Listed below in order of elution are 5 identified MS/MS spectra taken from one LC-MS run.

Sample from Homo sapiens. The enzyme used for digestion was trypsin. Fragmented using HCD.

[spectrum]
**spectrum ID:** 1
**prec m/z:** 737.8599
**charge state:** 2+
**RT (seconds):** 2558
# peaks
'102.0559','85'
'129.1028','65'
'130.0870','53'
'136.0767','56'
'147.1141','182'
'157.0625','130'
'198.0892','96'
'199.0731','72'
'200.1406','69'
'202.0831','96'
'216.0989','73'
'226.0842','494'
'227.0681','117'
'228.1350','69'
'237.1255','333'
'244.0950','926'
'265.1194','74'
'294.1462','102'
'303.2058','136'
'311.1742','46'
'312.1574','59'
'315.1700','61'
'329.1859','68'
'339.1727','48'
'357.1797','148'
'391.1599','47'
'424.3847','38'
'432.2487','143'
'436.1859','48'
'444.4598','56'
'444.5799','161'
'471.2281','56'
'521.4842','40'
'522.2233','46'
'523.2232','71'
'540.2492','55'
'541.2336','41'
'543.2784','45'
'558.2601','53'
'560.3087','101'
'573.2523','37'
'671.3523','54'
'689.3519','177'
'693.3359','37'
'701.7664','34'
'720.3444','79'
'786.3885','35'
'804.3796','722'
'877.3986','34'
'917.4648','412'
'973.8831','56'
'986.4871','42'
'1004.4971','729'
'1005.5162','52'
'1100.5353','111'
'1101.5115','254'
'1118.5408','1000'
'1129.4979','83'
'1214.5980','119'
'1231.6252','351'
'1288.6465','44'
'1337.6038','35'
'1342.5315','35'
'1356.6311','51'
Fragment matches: y1 +K at 147.1141 | y3 +GV at 303.2058 | y4 +E at 432.2487 | y5 +Q at 560.3087 | y6 +E at 689.3519 | y7 +D at 804.3796 | y8 +L at 917.4648 | y9 +S at 1004.4971 | y10 +N at 1118.5408 | y11 +L at 1231.6252 | b2 +(+42.01)-SN at 244.0950 | b3 +L at 357.1797 | b4 +N at 471.2281 | b5 +S at 558.2601 | y1-H2O at 129.1028 | y1-NH3 at 130.0870 | y5-NH3 at 543.2784 | y9-H2O at 986.4871 | y10-H2O at 1100.5353 | y10-NH3 at 1101.5115 | y11-NH3 at 1214.5980 | b2-H2O at 226.0842 | b2-NH3 at 227.0681 | b3-H2O at 339.1727 | b5-H2O at 540.2492 | b5-NH3 at 541.2336 | a1 at 102.0559 | a2 at 216.0989 | a3 at 329.1859 | NL-CO internal at 200.1406 | NS internal at 202.0831 | NL internal at 228.1350 | LNS internal at 315.1700
Rank 1: (+42.01)-SNLNSLDEQEGVK
Assignment confidence: 99%
Modifications: acetylation on the N-terminus

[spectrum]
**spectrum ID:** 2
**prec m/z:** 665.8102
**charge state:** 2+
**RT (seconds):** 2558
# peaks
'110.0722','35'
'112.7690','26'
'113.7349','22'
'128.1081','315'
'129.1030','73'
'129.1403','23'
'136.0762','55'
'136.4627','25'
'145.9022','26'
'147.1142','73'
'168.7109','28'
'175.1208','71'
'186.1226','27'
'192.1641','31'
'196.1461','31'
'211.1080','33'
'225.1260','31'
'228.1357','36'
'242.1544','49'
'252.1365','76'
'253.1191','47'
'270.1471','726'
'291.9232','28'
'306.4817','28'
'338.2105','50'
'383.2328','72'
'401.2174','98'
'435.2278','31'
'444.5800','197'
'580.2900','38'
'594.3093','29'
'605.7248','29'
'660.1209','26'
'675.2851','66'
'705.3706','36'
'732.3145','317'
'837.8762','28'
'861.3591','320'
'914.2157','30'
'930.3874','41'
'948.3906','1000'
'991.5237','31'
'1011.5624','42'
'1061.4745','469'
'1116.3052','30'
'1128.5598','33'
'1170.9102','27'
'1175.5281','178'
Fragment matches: y1 +R at 175.1208 | y3 +PE at 401.2174 | y5 +NC(+57.02) at 675.2851 | y6 +G at 732.3145 | y7 +E at 861.3591 | y8 +S at 948.3906 | y9 +I at 1061.4745 | y10 +N at 1175.5281 | b2 +(+42.01)-IN at 270.1471 | b3 +I at 383.2328 | b2-H2O at 252.1365 | b2-NH3 at 253.1191 | a1 at 128.1081 | a2 at 242.1544 | NI internal at 228.1357
Rank 1: (+42.01)-INISEGNC(+57.02)PER
Assignment confidence: 99%
Modifications: acetylation on the N-terminus and carbamidomethylation on C8

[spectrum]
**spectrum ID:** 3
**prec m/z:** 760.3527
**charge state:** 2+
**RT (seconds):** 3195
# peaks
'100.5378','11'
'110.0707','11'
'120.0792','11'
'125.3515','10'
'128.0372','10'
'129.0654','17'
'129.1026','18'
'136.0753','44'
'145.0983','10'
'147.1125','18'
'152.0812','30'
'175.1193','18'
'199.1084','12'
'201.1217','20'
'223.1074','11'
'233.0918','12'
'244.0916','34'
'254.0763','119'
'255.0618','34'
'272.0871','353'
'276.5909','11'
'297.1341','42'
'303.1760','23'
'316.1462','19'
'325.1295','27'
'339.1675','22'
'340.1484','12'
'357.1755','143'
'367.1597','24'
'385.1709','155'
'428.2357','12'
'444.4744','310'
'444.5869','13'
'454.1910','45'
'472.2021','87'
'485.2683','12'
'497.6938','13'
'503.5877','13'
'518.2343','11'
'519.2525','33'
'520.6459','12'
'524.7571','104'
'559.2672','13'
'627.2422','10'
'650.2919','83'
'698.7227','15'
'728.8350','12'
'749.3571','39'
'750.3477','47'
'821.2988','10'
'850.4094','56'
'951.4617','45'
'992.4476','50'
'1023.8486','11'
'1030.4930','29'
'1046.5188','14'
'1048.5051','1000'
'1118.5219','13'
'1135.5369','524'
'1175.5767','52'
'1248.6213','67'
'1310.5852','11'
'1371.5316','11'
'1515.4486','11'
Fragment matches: y1 +R at 175.1193 | y3 +GA at 303.1760 | y5 +SE at 519.2525 | y6 +M at 650.2919 | y7 +V at 749.3571 | y8 +T at 850.4094 | y9 +T at 951.4617 | y10 +P at 1048.5051 | y10++ at 524.7571 | y11 +S at 1135.5369 | y12 +L at 1248.6213 | b2 +(+42.01)-ND at 272.0871 | b3 +L at 385.1709 | b4 +S at 472.2021 | y10-H2O at 1030.4930 | y11-NH3 at 1118.5219 | y11-H2O++ at 559.2672 | b2-H2O at 254.0763 | b2-NH3 at 255.0618 | b3-H2O at 367.1597 | b4-H2O at 454.1910 | a1 at 129.0654 | a2 at 244.0916 | a3 at 357.1755 | PT internal at 199.1084 | LS internal at 201.1217
Rank 1: (+42.01)-NDLSPTTVMSEGAR
Assignment confidence: 99%
Modifications: acetylation on the N-terminus

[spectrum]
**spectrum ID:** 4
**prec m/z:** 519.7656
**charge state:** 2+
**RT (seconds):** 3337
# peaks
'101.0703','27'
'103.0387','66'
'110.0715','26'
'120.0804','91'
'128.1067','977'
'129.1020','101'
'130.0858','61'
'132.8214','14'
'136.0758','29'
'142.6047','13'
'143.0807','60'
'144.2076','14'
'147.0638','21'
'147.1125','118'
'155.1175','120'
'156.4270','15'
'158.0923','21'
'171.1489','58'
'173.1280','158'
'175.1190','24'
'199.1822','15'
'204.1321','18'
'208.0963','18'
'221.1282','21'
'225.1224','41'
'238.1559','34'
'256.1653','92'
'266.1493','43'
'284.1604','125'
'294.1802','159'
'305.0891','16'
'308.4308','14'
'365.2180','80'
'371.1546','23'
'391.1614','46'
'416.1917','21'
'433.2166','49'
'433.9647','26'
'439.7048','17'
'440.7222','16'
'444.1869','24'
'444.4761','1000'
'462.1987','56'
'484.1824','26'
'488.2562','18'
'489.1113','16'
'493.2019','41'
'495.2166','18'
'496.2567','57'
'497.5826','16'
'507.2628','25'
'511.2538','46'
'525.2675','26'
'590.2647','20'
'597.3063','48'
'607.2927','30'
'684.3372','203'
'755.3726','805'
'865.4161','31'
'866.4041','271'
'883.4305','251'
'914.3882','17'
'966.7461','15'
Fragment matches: y1 +K at 147.1125 | y2 +F at 294.1802 | y3 +A at 365.2180 | y4 +M at 496.2567 | y5 +T at 597.3063 | y6 +S at 684.3372 | y7 +A at 755.3726 | y8 +Q at 883.4305 | b2 +(+42.01)-IQ at 284.1604 | y1-H2O at 129.1020 | y1-NH3 at 130.0858 | y8-H2O at 865.4161 | y8-NH3 at 866.4041 | y8-H2O++ at 433.2166 | b2-H2O at 266.1493 | b5-H2O at 525.2675 | a1 at 128.1067 | a2 at 256.1653 | precursor-NH3++ at 511.2538 | ASTM internal at 391.1614 | Imm-Q at 101.0703 | Imm-F at 120.0804
Rank 1: (+42.01)-IQASTMAFK
Assignment confidence: 99%
Modifications: acetylation on the N-terminus

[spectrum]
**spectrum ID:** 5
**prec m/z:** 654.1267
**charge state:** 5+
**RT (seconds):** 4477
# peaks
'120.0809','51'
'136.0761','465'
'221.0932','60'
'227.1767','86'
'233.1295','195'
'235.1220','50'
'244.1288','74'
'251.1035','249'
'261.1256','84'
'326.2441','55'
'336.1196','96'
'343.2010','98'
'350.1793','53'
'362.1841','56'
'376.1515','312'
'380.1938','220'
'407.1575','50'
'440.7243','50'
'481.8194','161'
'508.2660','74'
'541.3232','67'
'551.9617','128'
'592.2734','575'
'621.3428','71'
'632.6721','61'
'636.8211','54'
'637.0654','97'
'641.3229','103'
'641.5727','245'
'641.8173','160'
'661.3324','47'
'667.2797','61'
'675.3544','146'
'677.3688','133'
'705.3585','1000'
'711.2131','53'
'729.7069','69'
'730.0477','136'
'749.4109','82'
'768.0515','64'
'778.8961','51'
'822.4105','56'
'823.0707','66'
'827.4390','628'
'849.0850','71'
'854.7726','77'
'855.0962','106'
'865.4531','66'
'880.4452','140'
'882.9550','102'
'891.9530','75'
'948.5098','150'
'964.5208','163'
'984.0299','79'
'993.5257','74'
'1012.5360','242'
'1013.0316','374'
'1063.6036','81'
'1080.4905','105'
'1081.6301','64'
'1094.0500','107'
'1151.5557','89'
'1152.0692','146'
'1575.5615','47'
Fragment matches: y4 at 508.2660 | y5 +L at 621.3428 | y6 +Q at 749.4109 | y7 +M at 880.4452 | y7++ at 440.7243 | y8 +I at 993.5257 | y13++ at 778.8961 | y14++ +P at 827.4390 | y14+++ at 551.9617 | y15++ +E at 891.9530 | y16++ +L at 948.5098 | y16+++ at 632.6721 | y17++ +A at 984.0299 | y18++ +G at 1012.5360 | y18+++ at 675.3544 | y19++ +Y at 1094.0500 | y19+++ at 729.7069 | y20++ +D at 1151.5557 | y20+++ at 768.0515 | y21+++ +Y at 822.4105 | y22+++ +P at 854.7726 | b3 +(+42.01)-HSL at 380.1938 | b5 +PD at 592.2734 | b6 +L at 705.3585 | b9 +PYD at 1080.4905 | y15-H2O++ at 882.9550 | b3-H2O at 362.1841 | YG internal at 221.0932 | PY-CO internal at 233.1295 | PY internal at 261.1256 | DYG internal at 336.1196 | PYD internal at 376.1515 | DYGA internal at 407.1575 | Imm-Y at 136.0761 | y19+++ 13C at 730.0477 | y18++ 13C at 1013.0316
Rank 1: (+42.01)-HSLPDLPYDYGALEPHINAQIMQLHHSK
Assignment confidence: 99%
Modifications: acetylation on the N-terminus